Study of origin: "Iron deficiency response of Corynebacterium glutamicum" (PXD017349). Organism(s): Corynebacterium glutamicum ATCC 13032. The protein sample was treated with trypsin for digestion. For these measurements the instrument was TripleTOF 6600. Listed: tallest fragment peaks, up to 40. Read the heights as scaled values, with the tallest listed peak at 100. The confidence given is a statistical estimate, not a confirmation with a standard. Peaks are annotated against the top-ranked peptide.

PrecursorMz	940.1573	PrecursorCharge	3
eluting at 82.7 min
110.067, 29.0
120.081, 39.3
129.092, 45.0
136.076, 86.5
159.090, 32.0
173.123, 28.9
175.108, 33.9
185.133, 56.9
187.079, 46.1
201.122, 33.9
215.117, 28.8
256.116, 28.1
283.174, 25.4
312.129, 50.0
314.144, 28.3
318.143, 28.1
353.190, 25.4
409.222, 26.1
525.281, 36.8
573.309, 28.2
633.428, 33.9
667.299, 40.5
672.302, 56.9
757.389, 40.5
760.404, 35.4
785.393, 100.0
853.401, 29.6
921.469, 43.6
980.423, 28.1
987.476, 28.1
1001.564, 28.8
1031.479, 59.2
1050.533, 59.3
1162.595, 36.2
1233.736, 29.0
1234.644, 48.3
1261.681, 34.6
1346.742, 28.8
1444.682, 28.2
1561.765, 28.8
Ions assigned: 1001.564 (y9), 672.302 (b7), 785.393 (b8), 1162.595 (b11), 1031.479 (b10-H2O), 136.076 (immonium Y)
Putative peptide: GADRSNALYTLVLGEQELENNTIAVK
Conf.: 0.60
Close rivals: something unlisted (0.40)